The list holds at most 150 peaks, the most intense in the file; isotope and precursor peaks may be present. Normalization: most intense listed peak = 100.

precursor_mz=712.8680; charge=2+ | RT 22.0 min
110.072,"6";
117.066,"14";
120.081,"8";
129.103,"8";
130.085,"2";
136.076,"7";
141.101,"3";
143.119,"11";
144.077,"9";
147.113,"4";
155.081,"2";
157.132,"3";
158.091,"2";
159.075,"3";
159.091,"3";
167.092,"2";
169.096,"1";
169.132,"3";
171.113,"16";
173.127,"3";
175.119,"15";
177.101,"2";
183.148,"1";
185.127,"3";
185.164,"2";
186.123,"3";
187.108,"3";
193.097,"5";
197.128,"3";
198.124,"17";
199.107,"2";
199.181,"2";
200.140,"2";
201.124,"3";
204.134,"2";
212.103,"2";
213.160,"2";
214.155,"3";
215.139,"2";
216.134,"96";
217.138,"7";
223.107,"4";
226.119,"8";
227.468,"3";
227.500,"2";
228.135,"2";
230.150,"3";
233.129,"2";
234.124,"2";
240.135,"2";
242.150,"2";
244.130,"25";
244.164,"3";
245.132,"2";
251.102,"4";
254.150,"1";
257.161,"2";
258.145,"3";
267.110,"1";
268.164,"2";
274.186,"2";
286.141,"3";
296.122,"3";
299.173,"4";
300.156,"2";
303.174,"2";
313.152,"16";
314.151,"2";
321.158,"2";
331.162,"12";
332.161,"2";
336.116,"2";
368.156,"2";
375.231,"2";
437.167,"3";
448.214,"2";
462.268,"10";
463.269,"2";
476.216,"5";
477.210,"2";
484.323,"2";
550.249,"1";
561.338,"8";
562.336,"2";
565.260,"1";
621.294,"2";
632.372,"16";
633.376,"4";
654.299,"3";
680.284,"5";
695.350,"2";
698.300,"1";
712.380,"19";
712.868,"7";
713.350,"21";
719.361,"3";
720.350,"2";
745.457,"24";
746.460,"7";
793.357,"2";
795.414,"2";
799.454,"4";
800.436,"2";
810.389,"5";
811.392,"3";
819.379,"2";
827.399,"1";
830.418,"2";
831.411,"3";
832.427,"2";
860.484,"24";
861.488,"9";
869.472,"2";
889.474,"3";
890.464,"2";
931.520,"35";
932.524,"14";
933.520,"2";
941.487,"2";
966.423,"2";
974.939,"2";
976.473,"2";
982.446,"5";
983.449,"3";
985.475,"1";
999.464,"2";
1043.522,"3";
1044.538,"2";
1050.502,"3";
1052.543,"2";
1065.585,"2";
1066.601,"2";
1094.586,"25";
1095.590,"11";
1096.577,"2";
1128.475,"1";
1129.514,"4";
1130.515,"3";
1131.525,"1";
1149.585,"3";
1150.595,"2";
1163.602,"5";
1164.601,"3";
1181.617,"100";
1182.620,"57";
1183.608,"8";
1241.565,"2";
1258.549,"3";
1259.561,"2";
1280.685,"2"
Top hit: (+57.02)-SVSYADLAVSTVR (65%)
Measured neutral mass: 1423.721 Da
Annotated peaks: 1181.617: y11+; 216.134: a2+; 1182.620: y11+ isotope; 931.520: y9+; 244.130: b2+; 1094.586: y10+; 745.457: y7+; 860.484: y8+; 171.113: int. AV; 632.372: y6+; 313.152: b3-H2O+; 175.119: y1+; 117.066: a1+; 932.524: y9+ isotope; 331.162: b3+; 1095.590: y10+ isotope; 143.119: int. AV-CO; 462.268: y4+; 861.488: y8+ isotope; 561.338: y5+; 226.119: b2-H2O+; 746.460: y7+ isotope; 136.076: Imm-Y; 712.868: precursor++; 217.138: a2+ isotope; 476.216: b4-H2O+; 680.284: b6+; 1163.602: y11-H2O+; 223.107: int. SY-CO; 251.102: int. SY; 633.376: y6+ isotope; 187.108: int. VS; 185.127: int. LA; 437.167: int. SYAD; 1050.502: b10+; 1164.601: y11-H2O+ isotope; 258.145: int. AVS; 173.127: int. TV-CO; 201.124: int. TV; 157.132: int. LA-CO; 375.231: y3+; 245.132: b2+ isotope; 158.091: y1-NH3+; 240.135: int. AVS-H2O; 933.520: y9+ 2nd isotope; 274.186: y2+; 257.161: y2-NH3+; 463.269: y4+ isotope; 1280.685: y12+; 300.156: int. ADL; 565.260: b5+; 169.096: int. VS-H2O

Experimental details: Proteins were cut into peptides with trypsin. Peptides were fragmented with HCD and the spectra were recorded on Q Exactive HF.